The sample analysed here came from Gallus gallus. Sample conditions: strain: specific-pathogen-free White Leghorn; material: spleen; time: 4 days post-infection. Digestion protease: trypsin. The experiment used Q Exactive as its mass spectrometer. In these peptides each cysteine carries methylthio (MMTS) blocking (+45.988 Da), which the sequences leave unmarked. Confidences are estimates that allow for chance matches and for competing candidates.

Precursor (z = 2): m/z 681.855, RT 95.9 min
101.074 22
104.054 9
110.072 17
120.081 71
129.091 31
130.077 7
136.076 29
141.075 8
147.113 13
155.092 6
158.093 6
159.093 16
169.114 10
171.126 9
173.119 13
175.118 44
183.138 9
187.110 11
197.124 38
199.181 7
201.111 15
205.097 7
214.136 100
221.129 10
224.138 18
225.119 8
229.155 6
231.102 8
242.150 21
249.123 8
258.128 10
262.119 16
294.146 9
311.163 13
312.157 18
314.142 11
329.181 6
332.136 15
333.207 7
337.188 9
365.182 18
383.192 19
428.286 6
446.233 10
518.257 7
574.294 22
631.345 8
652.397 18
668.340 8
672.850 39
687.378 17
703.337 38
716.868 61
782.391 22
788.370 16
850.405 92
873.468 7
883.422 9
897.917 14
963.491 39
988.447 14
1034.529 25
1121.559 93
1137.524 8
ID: QLSALFEQAAER (prob. 99%)
Mods: none
Molecular formula: C59H95N17O20
Calculated mass: 1361.6939 Da
Matched intensity: 43%
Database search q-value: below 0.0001
Protein match: Acyl-CoA-binding domain-containing protein 6 (ACBD6, E1C483)
Protein positions: 27-38
Species: Gallus gallus
Measured neutral mass: 1361.695 Da
Labelled peaks: 120.081 imm(F), 158.093 y1-NH3, 175.118 y1, 224.138 b2-H2O, 242.150 b2, 312.157 b3-NH3, 329.181 b3, 383.192 b4-NH3, 446.233 y4, 574.294 y5, 672.850 parent-H2O++, 703.337 y6, 850.405 y7, 963.491 y8, 1034.529 y9, 1121.559 y10
Probable co-eluting peptide: FGGVQELLDQQK/2 at m/z 681.35, with 147.113 y1, 205.097 b2, 262.119 b3, 518.257 y4, 631.345 y5, 873.468 y7